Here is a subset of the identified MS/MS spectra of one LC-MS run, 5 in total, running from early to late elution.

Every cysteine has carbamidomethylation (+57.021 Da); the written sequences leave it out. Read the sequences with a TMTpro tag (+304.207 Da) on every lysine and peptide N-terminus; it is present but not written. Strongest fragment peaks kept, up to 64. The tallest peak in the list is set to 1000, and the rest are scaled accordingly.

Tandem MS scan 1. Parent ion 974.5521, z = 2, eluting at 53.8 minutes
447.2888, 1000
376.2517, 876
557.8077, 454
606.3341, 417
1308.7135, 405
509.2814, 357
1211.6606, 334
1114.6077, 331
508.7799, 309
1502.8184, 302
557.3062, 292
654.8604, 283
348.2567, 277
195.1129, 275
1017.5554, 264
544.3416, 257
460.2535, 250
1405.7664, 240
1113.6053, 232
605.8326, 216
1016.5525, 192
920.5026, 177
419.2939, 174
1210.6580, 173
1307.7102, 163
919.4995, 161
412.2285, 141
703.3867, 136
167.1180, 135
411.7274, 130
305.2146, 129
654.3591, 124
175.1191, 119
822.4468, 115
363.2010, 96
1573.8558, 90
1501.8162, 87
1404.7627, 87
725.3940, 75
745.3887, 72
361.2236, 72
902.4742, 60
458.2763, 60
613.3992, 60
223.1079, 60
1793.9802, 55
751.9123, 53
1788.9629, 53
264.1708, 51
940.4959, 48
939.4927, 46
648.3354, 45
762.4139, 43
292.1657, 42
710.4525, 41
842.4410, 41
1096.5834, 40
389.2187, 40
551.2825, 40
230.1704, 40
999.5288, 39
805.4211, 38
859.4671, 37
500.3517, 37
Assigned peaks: 175.12 = y1 | 725.39 = y7 | 822.45 = y8 | 411.73 = y8++ | 919.50 = y9 | 460.25 = y9++ | 1016.55 = y10 | 508.78 = y10++ | 1113.61 = y11 | 557.31 = y11++ | 1210.66 = y12 | 605.83 = y12++ | 1307.71 = y13 | 654.36 = y13++ | 1404.76 = y14 | 1501.82 = y15 | 376.25 = b1 | 447.29 = b2 | 544.34 = b3 | 805.42 = y8-NH3 | 902.47 = y9-NH3 | 999.53 = y10-NH3 | 1096.58 = y11-NH3 | 348.26 = a1 | 419.29 = a2 | 167.12 = int. PP-CO | 195.11 = int. PP | 292.17 = int. PPP | 363.20 = int. APPP | 389.22 = int. PPPP | 551.28 = int. PPLGAD | 305.21 = cleaved tag | 509.28 = y10++ M+1 | 920.50 = y9 M+1
Best candidate: AAPPPPPPPPPPLGADR, very high
Matched intensity: 61%; From protein: Serine/threonine-protein phosphatase 2B catalytic subunit beta isoform (Ppp3cb, P20651)

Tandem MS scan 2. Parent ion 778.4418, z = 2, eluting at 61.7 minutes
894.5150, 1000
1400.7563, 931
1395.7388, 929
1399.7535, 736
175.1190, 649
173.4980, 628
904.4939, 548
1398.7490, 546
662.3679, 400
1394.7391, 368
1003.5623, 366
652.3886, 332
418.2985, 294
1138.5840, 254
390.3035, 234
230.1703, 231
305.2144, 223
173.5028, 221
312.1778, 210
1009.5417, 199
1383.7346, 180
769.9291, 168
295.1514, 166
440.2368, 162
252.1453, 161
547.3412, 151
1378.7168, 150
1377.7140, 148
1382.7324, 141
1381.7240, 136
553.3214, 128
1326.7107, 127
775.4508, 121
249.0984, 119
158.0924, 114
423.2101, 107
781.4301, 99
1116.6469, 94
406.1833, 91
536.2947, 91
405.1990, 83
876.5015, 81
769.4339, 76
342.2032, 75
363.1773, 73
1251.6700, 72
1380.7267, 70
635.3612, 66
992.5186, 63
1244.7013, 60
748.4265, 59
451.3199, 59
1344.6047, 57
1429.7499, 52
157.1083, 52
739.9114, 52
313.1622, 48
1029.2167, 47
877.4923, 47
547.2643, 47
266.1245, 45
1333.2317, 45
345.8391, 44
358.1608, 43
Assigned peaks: 175.12 = y1 | 312.18 = y2 | 440.24 = y3 | 553.32 = y4 | 652.39 = y5 | 781.43 = y6 | 894.52 = y7 | 1009.54 = y8 | 1138.58 = y9 | 418.30 = b1 | 547.34 = b2 | 662.37 = b3 | 775.45 = b4 | 904.49 = b5 | 1003.56 = b6 | 1116.65 = b7 | 1244.70 = b8 | 157.11 = y1-H2O | 158.09 = y1-NH3 | 295.15 = y2-NH3 | 423.21 = y3-NH3 | 536.29 = y4-NH3 | 635.36 = y5-NH3 | 876.50 = y7-H2O | 877.49 = y7-NH3 | 992.52 = y8-NH3 | 390.30 = a1 | 769.43 = precursor-H2O++ | 769.93 = precursor-NH3++ | 266.12 = int. QH | 342.20 = int. LEV | 358.16 = int. EDL | 305.21 = cleaved tag
Best candidate: LEDLEVIQHR, very high
Matched intensity: 50%; From protein: Spectrin beta chain (Sptbn1, A6JQC5)

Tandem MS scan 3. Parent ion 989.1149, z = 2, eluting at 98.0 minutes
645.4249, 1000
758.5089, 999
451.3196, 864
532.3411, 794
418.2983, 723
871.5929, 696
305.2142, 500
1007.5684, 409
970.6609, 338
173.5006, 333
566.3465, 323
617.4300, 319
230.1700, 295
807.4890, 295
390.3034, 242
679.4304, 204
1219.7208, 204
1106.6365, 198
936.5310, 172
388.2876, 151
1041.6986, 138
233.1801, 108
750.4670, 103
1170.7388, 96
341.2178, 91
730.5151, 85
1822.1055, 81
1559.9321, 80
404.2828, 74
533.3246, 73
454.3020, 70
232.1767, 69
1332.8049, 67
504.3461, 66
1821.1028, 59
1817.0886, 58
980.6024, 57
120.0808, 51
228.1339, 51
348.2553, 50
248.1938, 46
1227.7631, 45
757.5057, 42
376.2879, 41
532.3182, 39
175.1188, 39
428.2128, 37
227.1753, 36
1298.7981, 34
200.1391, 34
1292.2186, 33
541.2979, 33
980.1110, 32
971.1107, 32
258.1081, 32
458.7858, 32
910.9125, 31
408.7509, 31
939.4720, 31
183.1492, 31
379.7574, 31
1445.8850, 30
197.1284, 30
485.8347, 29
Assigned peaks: 451.32 = y1 | 566.35 = y2 | 679.43 = y3 | 750.47 = y4 | 807.49 = y5 | 936.53 = y6 | 1007.57 = y7 | 1106.64 = y8 | 1219.72 = y9 | 1332.80 = y10 | 1445.89 = y11 | 1559.93 = y12 | 418.30 = b1 | 532.34 = b2 | 645.42 = b3 | 758.51 = b4 | 871.59 = b5 | 970.66 = b6 | 1041.70 = b7 | 1170.74 = b8 | 1227.76 = b9 | 1298.80 = b10 | 390.30 = a1 | 504.35 = a2 | 617.43 = a3 | 730.52 = a4 | 980.11 = precursor-H2O++ | 980.60 = precursor-NH3++ | 200.14 = int. NI-CO | 227.18 = int. II | 228.13 = int. NI | 258.11 = int. AEG | 341.22 = int. NII | 454.30 = int. NIII | 305.21 = cleaved tag
Best candidate: LNIIIVAEGAIDK, very high
Matched intensity: 83%; From protein: ATP-dependent 6-phosphofructokinase, muscle type (Pfkm, P47858)

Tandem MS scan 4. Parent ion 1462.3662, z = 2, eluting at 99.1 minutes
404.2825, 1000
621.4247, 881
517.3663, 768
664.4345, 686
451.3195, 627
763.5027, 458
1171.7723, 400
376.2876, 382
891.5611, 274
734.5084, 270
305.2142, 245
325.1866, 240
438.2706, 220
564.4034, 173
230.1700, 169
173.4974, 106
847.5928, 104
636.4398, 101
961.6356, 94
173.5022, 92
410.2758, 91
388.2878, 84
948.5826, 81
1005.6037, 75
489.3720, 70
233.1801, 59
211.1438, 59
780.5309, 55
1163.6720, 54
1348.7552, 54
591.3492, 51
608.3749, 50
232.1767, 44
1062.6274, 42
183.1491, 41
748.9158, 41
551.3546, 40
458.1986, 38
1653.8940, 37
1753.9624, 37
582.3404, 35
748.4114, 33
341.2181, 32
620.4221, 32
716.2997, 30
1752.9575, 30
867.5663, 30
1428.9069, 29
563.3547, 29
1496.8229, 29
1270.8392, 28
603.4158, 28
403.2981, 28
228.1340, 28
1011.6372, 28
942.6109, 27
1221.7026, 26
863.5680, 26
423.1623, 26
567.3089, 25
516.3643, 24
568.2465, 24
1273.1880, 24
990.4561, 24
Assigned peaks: 451.32 = y1 | 564.40 = y2 | 621.42 = y3 | 734.51 = y4 | 847.59 = y5 | 961.64 = y6 | 1171.77 = y8 | 1270.84 = y9 | 1428.91 = y11 | 404.28 = b1 | 517.37 = b2 | 664.43 = b3 | 763.50 = b4 | 891.56 = b5 | 948.58 = b6 | 1005.60 = b7 | 1062.63 = b8 | 1163.67 = b9 | 1348.76 = b11 | 1653.89 = b14 | 1752.96 = b15 | 603.42 = y3-H2O | 376.29 = a1 | 489.37 = a2 | 636.44 = a3 | 863.57 = a5 | 183.15 = int. PL-CO | 211.14 = int. PL | 228.13 = int. VQ | 325.19 = int. PLN | 341.22 = int. LNL | 438.27 = int. PLNL | 551.35 = int. PLNLI | 608.37 = int. PLNLIG | 305.21 = cleaved tag | 1753.96 = b15 M+1
Best candidate: VIFVQGGGTGQFSAVPLNLIGLK, very high
Matched intensity: 86%

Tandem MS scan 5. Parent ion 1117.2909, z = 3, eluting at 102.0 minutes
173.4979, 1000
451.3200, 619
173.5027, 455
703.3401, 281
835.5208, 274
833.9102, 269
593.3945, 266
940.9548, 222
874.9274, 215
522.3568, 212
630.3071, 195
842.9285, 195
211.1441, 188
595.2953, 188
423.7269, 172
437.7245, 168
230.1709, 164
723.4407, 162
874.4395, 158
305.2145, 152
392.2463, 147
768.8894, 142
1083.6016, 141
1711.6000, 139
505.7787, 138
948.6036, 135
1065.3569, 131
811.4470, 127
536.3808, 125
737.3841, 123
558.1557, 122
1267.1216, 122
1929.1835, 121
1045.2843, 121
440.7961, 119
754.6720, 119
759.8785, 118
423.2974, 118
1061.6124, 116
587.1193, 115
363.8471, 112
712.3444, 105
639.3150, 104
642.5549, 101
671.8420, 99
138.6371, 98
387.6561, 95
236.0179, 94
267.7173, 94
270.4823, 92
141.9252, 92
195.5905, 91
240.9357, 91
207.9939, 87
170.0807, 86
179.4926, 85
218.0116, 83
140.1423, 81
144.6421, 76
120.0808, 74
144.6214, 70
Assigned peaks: 451.32 = y1 | 522.36 = y2 | 593.39 = y3 | 835.52 = y5 | 948.60 = y6 | 737.38 = b4 | 874.44 = b5 | 437.72 = b5++ | 595.30 = b8++ | 712.34 = b10++ | 768.89 = b11++ | 940.95 = b14++ | 703.34 = b10-H2O++ | 759.88 = b11-H2O++ | 874.93 = b13-H2O++ | 423.30 = int. VPLL | 536.38 = int. PLLVL | 120.08 = imm. F | 305.21 = cleaved tag
Best candidate: AVM(ox)DHISDSFLETNVPLLVLIEAAK, high
Matched intensity: 37%; From protein: Catenin alpha-2 (Ctnna2, A0ABK0LFY4)

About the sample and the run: Source organism: Rattus norvegicus. Experimental condition: material: whole brain. Digestion: trypsin. How were the spectra acquired? On Orbitrap Fusion, using HCD.